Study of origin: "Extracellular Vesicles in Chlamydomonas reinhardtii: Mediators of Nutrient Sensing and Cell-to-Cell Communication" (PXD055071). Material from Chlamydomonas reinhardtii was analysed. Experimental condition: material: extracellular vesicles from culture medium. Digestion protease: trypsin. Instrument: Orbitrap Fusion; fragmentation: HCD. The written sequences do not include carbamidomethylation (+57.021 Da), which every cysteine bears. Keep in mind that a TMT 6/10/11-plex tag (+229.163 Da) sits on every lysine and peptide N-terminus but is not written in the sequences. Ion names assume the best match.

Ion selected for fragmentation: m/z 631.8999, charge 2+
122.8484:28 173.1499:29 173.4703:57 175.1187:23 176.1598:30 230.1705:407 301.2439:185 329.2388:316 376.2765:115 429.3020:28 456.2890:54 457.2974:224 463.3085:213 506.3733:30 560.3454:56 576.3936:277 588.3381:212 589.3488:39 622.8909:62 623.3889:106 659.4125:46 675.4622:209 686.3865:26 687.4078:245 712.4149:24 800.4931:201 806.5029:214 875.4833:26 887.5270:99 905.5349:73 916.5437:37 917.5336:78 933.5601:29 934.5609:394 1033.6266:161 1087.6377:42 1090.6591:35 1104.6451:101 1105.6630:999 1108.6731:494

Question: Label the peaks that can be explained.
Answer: 376.2765 = y1 +K; 463.3085 = y2 +S; 576.3936 = y3 +L; 675.4622 = y4 +V; 806.5029 = y5 +M; 934.5609 = y6 +Q; 329.2388 = b1 +V; 457.2974 = b2 +Q; 588.3381 = b3 +M; 687.4078 = b4 +V; 800.4931 = b5 +L; 887.5270 = b6 +S; 916.5437 = y6-H2O; 917.5336 = y6-NH3; 301.2439 = a1; 429.3020 = a2; 560.3454 = a3; 659.4125 = a4; 622.8909 = precursor-H2O++; 623.3889 = precursor-NH3++; 230.1705 = whole tag

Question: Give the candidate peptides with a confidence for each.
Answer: VQMVLSK
Match confidence: 99%

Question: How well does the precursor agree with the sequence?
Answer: Error in ppm: +1.5 (calculated m/z 631.8990).

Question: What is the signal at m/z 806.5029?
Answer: That peak, m/z 806.5029, is y5: the last 5 residues (MVLSK), charge 1+.